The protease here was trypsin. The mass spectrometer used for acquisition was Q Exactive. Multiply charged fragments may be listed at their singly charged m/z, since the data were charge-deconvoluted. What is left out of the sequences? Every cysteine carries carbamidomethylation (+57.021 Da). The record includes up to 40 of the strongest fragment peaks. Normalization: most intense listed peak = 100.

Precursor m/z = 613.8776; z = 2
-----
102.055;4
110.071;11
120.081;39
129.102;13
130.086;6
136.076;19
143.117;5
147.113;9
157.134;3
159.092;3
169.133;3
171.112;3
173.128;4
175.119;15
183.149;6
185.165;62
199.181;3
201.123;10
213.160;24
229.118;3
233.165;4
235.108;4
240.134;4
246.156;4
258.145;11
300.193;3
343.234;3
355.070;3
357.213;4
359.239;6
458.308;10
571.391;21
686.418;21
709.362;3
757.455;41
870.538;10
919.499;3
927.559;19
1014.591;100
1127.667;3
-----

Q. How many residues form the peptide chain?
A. Peptide length = 12 residues.

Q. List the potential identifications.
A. VLSGLADIVLAR (confident)

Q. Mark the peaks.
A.
m/z 143.117: internal GL-28
m/z 171.112: internal GL
m/z 173.128: internal LS-28
m/z 175.119: y1
m/z 185.165: a2
m/z 201.123: internal LS
m/z 213.160: b2
m/z 229.118: internal DI
m/z 240.134: internal LSG-18
m/z 246.156: y2
m/z 258.145: internal LSG
m/z 300.193: b3
m/z 357.213: b4
m/z 359.239: y3
m/z 458.308: y4
m/z 571.391: y5
m/z 686.418: y6
m/z 757.455: y7
m/z 870.538: y8
m/z 927.559: y9
m/z 1014.591: y10
m/z 1127.667: y11